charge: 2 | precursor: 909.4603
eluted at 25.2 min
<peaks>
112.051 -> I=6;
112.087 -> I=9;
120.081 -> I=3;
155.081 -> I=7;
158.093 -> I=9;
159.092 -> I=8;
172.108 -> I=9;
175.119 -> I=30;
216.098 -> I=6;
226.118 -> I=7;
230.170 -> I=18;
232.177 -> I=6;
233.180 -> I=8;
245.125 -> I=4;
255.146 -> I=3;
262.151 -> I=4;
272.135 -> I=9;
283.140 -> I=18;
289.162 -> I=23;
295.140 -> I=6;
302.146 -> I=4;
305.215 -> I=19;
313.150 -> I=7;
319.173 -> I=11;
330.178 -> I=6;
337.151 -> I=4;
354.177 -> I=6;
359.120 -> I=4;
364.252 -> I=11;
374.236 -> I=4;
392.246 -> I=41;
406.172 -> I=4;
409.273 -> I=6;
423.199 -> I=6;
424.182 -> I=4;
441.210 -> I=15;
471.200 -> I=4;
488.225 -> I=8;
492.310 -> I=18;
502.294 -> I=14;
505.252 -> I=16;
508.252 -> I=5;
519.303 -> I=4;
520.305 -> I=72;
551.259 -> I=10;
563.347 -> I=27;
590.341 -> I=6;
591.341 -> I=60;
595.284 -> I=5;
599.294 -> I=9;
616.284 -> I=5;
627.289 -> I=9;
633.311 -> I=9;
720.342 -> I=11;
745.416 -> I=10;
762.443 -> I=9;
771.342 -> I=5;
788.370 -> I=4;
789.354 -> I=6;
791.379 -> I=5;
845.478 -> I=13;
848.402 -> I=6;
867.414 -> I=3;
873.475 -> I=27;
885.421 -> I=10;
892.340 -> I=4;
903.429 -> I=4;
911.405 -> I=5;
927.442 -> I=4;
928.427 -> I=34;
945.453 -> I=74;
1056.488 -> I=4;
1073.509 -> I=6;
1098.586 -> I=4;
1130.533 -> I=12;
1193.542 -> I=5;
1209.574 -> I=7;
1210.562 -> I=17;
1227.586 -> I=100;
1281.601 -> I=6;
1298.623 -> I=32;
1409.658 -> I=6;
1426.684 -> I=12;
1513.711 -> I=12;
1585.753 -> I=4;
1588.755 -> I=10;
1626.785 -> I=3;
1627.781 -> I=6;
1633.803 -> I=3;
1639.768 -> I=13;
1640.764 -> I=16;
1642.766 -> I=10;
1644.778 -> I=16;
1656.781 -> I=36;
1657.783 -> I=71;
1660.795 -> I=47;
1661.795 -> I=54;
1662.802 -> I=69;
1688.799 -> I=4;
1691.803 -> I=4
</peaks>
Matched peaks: {"175.119": "y1", "262.151": "y2", "319.173": "y3", "505.252": "y4", "633.311": "y5", "720.342": "y6", "791.379": "y7", "848.402": "y8", "945.453": "y9", "1073.509": "y10", "1130.533": "y11", "1227.586": "y12", "1298.623": "y13", "1426.684": "y14", "392.246": "b1", "520.305": "b2", "591.341": "b3", "745.416": "b5", "873.475": "b6", "1098.586": "b9", "158.093": "y1-NH3", "245.125": "y2-NH3", "302.146": "y3-NH3", "488.225": "y4-NH3", "616.284": "y5-NH3", "927.442": "y9-H2O", "928.427": "y9-NH3", "1056.488": "y10-NH3", "1209.574": "y12-H2O", "1210.562": "y12-NH3", "1281.601": "y13-NH3", "1409.658": "y14-NH3", "502.294": "b2-H2O", "1626.785": "b14-NH3", "364.252": "a1", "492.310": "a2", "563.347": "a3", "845.478": "a6", "155.081": "int PG", "216.098": "int SQ", "226.118": "int QP", "283.140": "int PGQ", "313.150": "int PGAS", "354.177": "int QAPG", "441.210": "int PGASQ", "508.252": "int PGQPGA", "627.289": "int PGASQW", "112.087": "immonium R-NH3", "159.092": "immonium W", "305.215": "whole tag", "1627.781": "b14-NH3 13C"}
Leading candidate: [+304.2071]-SQAPGQPGASQWGSR
Assignment confidence: very strong
Other candidates: -
Calculated mass: 1816.9141 Da
Share of listed intensity explained: 59%
Taxon: Homo sapiens
Neutral mass: 1816.906 Da
Stretches of unproven order: none

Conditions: Sample: Homo sapiens. Conditions of this sample: strain: LNCaP; material: nuclear lysate. Digestion: trypsin. Measured on Orbitrap Exploris 480 (HCD).